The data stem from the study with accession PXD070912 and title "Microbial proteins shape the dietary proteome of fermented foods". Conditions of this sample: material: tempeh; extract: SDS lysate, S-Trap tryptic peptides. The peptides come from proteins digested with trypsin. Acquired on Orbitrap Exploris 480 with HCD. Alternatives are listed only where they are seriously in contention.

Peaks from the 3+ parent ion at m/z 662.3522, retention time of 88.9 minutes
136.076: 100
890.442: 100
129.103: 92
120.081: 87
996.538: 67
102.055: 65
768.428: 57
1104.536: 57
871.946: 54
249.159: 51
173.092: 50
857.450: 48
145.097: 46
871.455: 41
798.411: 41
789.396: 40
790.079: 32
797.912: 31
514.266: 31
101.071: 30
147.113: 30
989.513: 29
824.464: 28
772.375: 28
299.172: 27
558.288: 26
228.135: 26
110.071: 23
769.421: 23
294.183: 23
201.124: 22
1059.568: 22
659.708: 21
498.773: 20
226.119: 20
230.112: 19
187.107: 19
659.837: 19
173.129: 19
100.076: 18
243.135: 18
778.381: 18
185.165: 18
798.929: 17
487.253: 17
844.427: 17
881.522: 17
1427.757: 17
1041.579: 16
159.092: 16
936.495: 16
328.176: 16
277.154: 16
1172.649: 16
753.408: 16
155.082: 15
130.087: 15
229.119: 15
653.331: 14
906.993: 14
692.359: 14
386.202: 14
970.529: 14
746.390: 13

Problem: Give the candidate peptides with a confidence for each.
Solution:
1. ATADKAPLLDVTQFGYFK - firm

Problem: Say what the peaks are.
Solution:
| m/z | ion |
|---|---|
| 147.113 | y1 +K |
| 294.183 | y2 +F |
| 514.266 | y4 +GY |
| 789.396 | y6 +QF |
| 890.442 | y7 +T |
| 989.513 | y8 +V |
| 1104.536 | y9 +D |
| 1427.757 | y12 +PLL |
| 871.455 | y15 2+ +DKA |
| 906.993 | y16 2+ +A |
| 173.092 | b2 +AT |
| 487.253 | b5 +ADK |
| 558.288 | b6 +A |
| 328.176 | b7 2+ +P |
| 768.428 | b8 +L |
| 996.538 | b10 +LD |
| 498.773 | b10 2+ |
| 129.103 | y1-H2O |
| 130.087 | y1-NH3 |
| 277.154 | y2-NH3 |
| 772.375 | y6-NH3 |
| 155.082 | b2-H2O |
| 226.119 | b3-H2O |
| 145.097 | a2 |
| 173.129 | internal VT-CO |
| 201.124 | internal VT |
| 229.119 | internal LD |
| 230.112 | internal TQ |
| 386.202 | internal ADKA |
| 101.071 | imm Q |
| 120.081 | imm F |
| 136.076 | imm Y |

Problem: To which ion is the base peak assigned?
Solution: mz=136.076; ion=imm Y; description=the immonium ion of tyrosine

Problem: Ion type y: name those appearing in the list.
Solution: y1, y2, y4, y6, y7, y8, y9, y12, y15 and y16.

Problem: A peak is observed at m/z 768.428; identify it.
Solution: The peak at m/z 768.428 is b8: the first 8 residues (ATADKAPL), charge 1+.

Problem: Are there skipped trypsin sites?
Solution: 1, namely after K5.